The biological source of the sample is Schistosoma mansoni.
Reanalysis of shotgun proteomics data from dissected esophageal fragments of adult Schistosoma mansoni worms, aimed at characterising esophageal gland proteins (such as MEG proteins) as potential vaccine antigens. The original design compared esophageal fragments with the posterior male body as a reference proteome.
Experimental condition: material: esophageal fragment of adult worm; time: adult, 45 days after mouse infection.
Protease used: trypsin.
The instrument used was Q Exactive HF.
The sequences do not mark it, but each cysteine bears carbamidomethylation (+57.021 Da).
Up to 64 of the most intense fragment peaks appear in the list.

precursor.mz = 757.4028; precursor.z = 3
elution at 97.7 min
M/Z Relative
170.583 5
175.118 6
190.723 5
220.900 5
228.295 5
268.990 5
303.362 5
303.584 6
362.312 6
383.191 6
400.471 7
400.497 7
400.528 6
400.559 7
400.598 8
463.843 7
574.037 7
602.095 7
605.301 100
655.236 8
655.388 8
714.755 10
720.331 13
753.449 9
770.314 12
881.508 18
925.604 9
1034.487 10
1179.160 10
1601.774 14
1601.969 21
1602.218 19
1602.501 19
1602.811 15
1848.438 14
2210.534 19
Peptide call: KLPSEVVQLLESNIDPFADR - fairly confident, 90%
Mods: none
Monoisotopic mass: 2269.1954 Da
Share of listed intensity explained: 35%
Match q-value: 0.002
Neutral mass: 2269.187 Da
Residues the ladder does not order: K1-V7, L9-E11, S12-I14, P16-D19
Peak annotations: 175.118 [y1] | 605.301 [y5] | 720.331 [y6] | 753.449 [b7] | 881.508 [b8] | 1034.487 [y9]